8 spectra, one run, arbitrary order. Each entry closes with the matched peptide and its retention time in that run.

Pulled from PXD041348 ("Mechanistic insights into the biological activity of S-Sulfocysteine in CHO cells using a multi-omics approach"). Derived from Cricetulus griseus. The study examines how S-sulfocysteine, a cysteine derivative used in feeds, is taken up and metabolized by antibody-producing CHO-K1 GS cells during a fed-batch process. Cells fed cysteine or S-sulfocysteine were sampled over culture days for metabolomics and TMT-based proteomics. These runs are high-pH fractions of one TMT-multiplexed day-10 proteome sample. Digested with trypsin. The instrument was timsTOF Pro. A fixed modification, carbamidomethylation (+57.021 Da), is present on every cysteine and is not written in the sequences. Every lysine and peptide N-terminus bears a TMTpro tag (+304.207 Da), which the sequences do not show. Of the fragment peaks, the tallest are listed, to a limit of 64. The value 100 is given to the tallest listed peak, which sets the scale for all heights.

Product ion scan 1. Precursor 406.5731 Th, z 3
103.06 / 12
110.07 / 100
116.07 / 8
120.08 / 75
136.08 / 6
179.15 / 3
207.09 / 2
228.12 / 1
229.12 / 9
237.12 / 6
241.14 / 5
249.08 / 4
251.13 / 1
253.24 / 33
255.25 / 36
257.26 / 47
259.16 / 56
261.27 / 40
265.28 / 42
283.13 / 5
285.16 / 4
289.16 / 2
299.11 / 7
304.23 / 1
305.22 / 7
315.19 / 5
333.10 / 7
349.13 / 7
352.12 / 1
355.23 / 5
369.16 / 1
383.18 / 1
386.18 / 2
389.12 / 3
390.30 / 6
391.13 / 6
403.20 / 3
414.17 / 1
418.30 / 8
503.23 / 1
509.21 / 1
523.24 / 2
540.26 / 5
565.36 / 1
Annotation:
- y2 +NR, 289.16
- y3 +N, 403.20
- y4 +H, 540.26
- b1 +L, 418.30
- b2 +F, 565.36
- y3-NH3, 386.18
- y4-NH3, 523.24
- a1, 390.30
- H immonium, 110.07
- F immonium, 120.08
Proposed peptide: LFLHNNR
Reliability: 95%
Runners-up: none found
Eluted at 61.2 min

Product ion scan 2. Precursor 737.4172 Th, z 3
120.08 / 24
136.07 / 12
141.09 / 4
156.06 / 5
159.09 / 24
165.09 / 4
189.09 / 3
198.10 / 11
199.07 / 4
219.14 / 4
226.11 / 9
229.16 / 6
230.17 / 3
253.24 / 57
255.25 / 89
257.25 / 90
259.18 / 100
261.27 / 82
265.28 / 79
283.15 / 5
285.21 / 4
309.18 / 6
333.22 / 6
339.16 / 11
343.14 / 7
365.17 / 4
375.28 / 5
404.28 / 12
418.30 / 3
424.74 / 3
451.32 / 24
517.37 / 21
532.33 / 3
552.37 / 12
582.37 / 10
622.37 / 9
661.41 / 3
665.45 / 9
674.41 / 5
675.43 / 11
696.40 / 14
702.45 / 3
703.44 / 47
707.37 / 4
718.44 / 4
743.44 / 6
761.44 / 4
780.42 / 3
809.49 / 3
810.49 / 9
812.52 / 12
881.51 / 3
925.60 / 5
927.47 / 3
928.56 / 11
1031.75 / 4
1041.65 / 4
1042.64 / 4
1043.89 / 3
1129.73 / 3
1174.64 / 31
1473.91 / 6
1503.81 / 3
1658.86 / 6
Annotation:
- y1 +K, 451.32
- y2 +M, 582.37
- y3 +N, 696.40
- y4 +L, 809.49
- b1 +V, 404.28
- b2 +L, 517.37
- b3 +W, 703.44
- b5 +PQ, 928.56
- b6 +L, 1041.65
- W immonium, 159.09
Proposed peptide: VLWPQLCEALNMK
Reliability: 99%
Runners-up: none found
Eluted at 166.0 min

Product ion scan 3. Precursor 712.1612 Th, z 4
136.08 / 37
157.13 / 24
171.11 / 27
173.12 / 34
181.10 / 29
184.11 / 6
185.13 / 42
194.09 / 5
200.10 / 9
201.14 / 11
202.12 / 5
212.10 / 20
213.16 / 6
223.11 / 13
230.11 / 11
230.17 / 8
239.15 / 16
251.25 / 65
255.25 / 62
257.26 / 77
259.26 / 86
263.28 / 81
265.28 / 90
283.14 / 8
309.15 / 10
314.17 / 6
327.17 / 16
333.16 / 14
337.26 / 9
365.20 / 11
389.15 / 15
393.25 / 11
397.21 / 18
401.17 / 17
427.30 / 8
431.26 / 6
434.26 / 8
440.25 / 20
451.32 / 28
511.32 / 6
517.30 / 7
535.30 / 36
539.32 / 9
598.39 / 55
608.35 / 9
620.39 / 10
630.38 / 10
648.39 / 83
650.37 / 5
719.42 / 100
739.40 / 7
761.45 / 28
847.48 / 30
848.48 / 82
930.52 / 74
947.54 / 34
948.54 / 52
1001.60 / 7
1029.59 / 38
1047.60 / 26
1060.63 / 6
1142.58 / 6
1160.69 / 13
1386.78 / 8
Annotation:
- y1 +K, 451.32
- y2 +F, 598.39
- y3 +Y, 761.45
- y4 +S, 848.48
- y6 +LV, 1060.63
- y9 +PTQ, 1386.78
- b1 +E, 434.26
- b2 +T, 535.30
- b3 +L, 648.39
- b4 +A, 719.42
- b5 +Q, 847.48
- b6 +T, 948.54
- b7 +V, 1047.60
- b8 +L, 1160.69
- b2-H2O, 517.30
- b3-H2O, 630.38
- b6-H2O, 930.52
- b7-H2O, 1029.59
- a3, 620.39
- QT-H2O internal, 212.10
- VL internal, 213.16
- QT internal, 230.11
- PTQ-H2O internal, 309.15
- LAE internal, 314.17
- PTQ internal, 327.17
- PTQL internal, 440.25
- PTQLV internal, 539.32
- Y immonium, 136.08
Proposed peptide: ETLAQTVLAEVPTQLVSYFK
Reliability: 99%
Runners-up: none found
Eluted at 174.3 min

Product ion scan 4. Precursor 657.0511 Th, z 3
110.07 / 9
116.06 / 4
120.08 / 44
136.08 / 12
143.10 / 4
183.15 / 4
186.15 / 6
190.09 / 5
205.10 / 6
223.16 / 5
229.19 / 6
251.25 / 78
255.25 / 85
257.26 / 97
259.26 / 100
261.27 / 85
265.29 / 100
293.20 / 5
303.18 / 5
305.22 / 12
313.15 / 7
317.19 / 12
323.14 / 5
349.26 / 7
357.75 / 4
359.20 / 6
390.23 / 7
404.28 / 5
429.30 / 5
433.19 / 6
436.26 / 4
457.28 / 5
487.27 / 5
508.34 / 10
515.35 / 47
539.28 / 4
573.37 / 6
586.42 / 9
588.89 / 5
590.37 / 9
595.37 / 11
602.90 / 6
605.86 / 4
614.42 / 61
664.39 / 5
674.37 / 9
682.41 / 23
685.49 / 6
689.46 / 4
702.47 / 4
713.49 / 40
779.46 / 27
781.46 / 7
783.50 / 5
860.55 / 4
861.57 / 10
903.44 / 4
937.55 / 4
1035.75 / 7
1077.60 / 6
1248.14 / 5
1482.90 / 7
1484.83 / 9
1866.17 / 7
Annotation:
- y2 +GK, 508.34
- y3 +S, 595.37
- y4 +S, 682.41
- y5 +P, 779.46
- y5++, 390.23
- b2 +PL, 515.35
- b3 +V, 614.42
- b4 +V, 713.49
- b5 +F, 860.55
- b7 +CG, 1077.60
- y4-H2O, 664.39
- a3, 586.42
- a4, 685.49
- F immonium, 120.08
- cleaved tag, 305.22
Proposed peptide: PLVVFCGLPSSGK
Reliability: 99%
Runners-up: none found
Eluted at 140.3 min

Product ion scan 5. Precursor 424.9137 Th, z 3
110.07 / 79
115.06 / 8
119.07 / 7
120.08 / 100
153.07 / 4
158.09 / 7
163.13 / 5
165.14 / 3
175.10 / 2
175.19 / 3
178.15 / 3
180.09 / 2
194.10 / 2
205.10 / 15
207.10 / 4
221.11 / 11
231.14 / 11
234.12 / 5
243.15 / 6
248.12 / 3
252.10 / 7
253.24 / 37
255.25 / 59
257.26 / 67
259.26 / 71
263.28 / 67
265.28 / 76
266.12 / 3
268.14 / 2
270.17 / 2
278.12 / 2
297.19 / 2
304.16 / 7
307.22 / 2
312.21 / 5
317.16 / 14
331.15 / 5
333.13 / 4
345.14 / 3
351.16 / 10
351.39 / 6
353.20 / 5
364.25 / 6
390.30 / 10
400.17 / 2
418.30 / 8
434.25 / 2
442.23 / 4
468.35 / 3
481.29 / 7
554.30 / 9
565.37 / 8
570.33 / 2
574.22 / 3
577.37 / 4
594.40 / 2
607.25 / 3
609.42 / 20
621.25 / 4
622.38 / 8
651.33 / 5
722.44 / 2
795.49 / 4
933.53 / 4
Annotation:
- y2 +ER, 304.16
- y3++ +H, 221.11
- y4 +I, 554.30
- b1 +I, 418.30
- b2 +F, 565.37
- y1-NH3, 158.09
- a1, 390.30
- a3, 594.40
- H immonium, 110.07
- F immonium, 120.08
Proposed peptide: IFGPIHER
Reliability: 85%
Runners-up: none found
Eluted at 77.1 min

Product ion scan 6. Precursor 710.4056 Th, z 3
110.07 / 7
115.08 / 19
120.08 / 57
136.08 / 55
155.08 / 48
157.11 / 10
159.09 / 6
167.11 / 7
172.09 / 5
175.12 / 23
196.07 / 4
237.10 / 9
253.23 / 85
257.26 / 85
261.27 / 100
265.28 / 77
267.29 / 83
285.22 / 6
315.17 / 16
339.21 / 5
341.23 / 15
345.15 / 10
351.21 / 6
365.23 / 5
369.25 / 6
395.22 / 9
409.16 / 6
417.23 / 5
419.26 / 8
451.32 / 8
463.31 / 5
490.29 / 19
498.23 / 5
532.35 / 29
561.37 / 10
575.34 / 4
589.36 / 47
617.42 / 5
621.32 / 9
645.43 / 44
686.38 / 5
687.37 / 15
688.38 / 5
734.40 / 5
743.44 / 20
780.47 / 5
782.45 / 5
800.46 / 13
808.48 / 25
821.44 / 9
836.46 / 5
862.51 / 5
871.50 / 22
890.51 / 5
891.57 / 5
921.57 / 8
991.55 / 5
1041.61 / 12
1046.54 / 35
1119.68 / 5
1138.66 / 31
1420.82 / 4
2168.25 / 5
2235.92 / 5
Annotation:
- y1 +R, 175.12
- y6, 687.37
- y7 +I, 800.46
- y8 +A, 871.50
- y10 +GL, 1041.61
- y11 +P, 1138.66
- b2 +GQ, 490.29
- b3 +V, 589.36
- b5 +PG, 743.44
- b6 +F, 890.51
- b7 +T, 991.55
- y7-H2O, 782.45
- a3, 561.37
- a6, 862.51
- F immonium, 120.08
Proposed peptide: GQVPGFTPGLAILQVGDR
Reliability: 99%
Runners-up: none found
Probable second peptide in the scan: NLLYIYPQSLNFANR (3+), giving y5 621.32, b3 645.43, b5 921.57, y9 1046.54
Eluted at 149.4 min

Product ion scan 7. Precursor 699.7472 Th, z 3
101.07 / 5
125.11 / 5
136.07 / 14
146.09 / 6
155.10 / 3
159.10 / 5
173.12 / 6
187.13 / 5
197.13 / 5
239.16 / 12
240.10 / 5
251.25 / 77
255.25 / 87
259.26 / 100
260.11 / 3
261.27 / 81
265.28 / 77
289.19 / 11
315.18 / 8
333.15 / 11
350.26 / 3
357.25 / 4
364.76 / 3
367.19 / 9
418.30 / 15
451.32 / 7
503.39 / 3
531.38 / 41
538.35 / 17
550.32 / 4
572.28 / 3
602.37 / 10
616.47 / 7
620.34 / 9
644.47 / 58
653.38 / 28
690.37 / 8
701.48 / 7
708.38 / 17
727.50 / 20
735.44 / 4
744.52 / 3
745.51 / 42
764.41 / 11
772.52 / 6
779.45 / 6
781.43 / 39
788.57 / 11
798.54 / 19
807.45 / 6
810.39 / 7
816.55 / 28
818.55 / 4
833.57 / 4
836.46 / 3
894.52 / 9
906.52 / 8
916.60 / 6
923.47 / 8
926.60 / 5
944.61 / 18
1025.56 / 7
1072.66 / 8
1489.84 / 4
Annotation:
- y1 +K, 451.32
- y2 +S, 538.35
- y3 +D, 653.38
- y4 +Q, 781.43
- y5 +L, 894.52
- y6 +M, 1025.56
- b1 +L, 418.30
- b2 +L, 531.38
- b3 +L, 644.47
- b4 +T, 745.51
- b5 +A, 816.55
- b6 +Q, 944.61
- b7 +Q, 1072.66
- y4-NH3, 764.41
- b4-H2O, 727.50
- b5-H2O, 798.54
- b6-H2O, 926.60
- a2, 503.39
- a3, 616.47
- Q immonium, 101.07
Proposed peptide: LLLTAQQMLQDSK
Reliability: 99%
Runners-up: none found
Eluted at 157.7 min

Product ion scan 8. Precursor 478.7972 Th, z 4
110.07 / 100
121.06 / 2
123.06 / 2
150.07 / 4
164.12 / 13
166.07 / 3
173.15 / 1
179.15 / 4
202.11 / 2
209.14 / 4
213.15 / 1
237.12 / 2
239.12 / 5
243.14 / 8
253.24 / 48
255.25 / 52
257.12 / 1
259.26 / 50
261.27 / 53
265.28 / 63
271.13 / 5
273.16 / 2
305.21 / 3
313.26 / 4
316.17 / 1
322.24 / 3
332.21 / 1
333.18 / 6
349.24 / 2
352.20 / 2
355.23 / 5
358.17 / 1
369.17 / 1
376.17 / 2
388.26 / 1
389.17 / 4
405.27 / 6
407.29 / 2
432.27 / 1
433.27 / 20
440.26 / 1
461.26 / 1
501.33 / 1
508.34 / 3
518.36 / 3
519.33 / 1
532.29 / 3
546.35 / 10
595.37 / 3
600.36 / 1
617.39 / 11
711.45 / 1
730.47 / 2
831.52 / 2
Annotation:
- y2 +GK, 508.34
- y3 +S, 595.37
- b1 +Q, 433.27
- b2 +L, 546.35
- b3 +A, 617.39
- b4 +I, 730.47
- b5 +T, 831.52
- b3-NH3, 600.36
- a1, 405.27
- a2, 518.36
- ITH internal, 352.20
- THH internal, 376.17
- H immonium, 110.07
Proposed peptide: QLAITHHVLSGK
Reliability: 99%
Runners-up: none found
Eluted at 78.3 min